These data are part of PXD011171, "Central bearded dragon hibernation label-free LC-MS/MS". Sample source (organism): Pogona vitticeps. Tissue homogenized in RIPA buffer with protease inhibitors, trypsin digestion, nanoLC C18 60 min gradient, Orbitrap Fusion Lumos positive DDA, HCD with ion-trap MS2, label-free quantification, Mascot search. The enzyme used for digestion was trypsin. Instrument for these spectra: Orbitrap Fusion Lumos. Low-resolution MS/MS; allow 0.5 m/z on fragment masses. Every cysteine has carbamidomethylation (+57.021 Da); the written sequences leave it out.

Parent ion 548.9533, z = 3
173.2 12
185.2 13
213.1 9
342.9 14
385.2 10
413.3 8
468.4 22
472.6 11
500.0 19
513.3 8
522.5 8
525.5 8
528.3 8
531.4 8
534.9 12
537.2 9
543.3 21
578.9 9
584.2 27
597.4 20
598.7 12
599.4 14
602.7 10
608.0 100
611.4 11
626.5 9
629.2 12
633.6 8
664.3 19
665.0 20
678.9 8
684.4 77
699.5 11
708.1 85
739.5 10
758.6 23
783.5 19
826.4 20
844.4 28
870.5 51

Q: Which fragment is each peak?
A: [(468.4, "y4"), (597.4, "y5 +E"), (684.4, "y6 +S"), (342.9, "y6²⁺"), (783.5, "y7 +V"), (870.5, "y8 +S"), (500.0, "y9²⁺ +K"), (608.0, "y11²⁺ +DT"), (664.3, "y12²⁺ +L"), (708.1, "y13²⁺ +S"), (758.6, "y14²⁺ +T"), (213.1, "b2-H2O"), (413.3, "b4-H2O"), (528.3, "b5-H2O"), (844.4, "b8-H2O"), (543.3, "p-H2O³⁺")]

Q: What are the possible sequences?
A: ETSLDTKSVSEAHLK
Conf.: 99%

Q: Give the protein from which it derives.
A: Glial fibrillary acidic protein (GFAP, A0A6J0U1G0), residues 405 to 419.

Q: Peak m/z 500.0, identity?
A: The peak at m/z 500.0 is y9²⁺: the last 9 residues (KSVSEAHLK), charge 2+.

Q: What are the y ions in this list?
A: y4, y5, y6, y7, y8, y9, y11, y12, y13 and y14.

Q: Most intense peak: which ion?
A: m/z 608.0, ion y11²⁺, the last 11 residues (DTKSVSEAHLK), charge 2+.